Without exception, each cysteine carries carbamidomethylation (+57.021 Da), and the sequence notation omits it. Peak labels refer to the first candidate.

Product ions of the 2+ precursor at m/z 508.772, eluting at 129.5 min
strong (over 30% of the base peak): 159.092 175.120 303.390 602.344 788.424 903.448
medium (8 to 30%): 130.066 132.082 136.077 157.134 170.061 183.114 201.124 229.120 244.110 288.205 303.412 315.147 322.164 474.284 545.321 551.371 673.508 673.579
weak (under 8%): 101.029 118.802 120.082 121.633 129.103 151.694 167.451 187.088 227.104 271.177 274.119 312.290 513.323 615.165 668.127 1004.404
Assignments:
175.120,y1
288.205,y2
474.284,y3
545.321,y4
602.344,y5
788.424,y6
903.448,y7
229.120,b2
271.177,y2-NH3
201.124,a2
244.110,WG internal
315.147,WGA internal
159.092,imm(W)
Peptide: LDWGAWIR
Assignment confidence: 99%
Runners-up: n/a
Formula: C49H69N13O11 | Share of listed intensity explained: 63% | Bonds covered: 7 of 7 | Order not fixed by the main ion series: none

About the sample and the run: Sample: Drosophila melanogaster. Enzyme: trypsin. MS/MS fragmentation: HCD.